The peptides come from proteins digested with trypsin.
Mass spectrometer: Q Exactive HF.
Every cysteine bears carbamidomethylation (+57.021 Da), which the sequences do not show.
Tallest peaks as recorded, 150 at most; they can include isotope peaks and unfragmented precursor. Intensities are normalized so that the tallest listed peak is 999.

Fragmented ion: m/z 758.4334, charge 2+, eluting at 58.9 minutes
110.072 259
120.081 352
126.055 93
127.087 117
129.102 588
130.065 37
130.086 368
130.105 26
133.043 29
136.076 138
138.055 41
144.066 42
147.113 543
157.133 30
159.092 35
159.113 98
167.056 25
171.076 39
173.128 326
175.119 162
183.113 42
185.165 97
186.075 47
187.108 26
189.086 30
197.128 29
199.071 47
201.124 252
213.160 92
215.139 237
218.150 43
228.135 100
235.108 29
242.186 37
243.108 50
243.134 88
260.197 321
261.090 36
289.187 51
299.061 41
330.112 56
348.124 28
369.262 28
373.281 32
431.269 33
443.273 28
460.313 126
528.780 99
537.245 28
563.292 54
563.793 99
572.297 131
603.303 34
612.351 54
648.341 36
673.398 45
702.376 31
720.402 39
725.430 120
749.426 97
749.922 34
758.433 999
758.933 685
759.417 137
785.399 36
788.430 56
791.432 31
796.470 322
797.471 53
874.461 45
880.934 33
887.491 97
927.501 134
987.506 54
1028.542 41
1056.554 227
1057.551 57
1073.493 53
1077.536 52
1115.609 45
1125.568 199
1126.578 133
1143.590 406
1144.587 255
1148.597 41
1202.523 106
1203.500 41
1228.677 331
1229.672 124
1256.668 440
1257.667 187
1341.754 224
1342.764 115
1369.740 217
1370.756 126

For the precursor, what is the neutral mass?
Taking the proton mass 1.00728 off the m/z and then multiplying by 2 gives 1514.852 Da.

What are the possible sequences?
VLRNELAIESMLK
How sure: 99%

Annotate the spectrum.
129.102 [y1-18], 130.086 [y1-17], 130.105 [y1-18 13C], 147.113 [y1], 185.165 [a2], 213.160 [b2], 242.186 [y2-18], 260.197 [y2], 330.112 [int(ESM-18)], 348.124 [int(ESM)], 369.262 [b3], 612.351 [b5], 720.402 [y6], 725.430 [b6], 749.426 [p-18(2+)], 749.922 [p-18(2+) 13C], 758.433 [p(2+)], 758.933 [p(2+) 13C], 791.432 [y7], 796.470 [b7], 797.471 [b7 13C], 887.491 [y8-17], 1228.677 [a11], 1229.672 [a11 13C], 1256.668 [b11], 1257.667 [b11 13C], 1341.754 [a12], 1342.764 [a12 13C], 1369.740 [b12]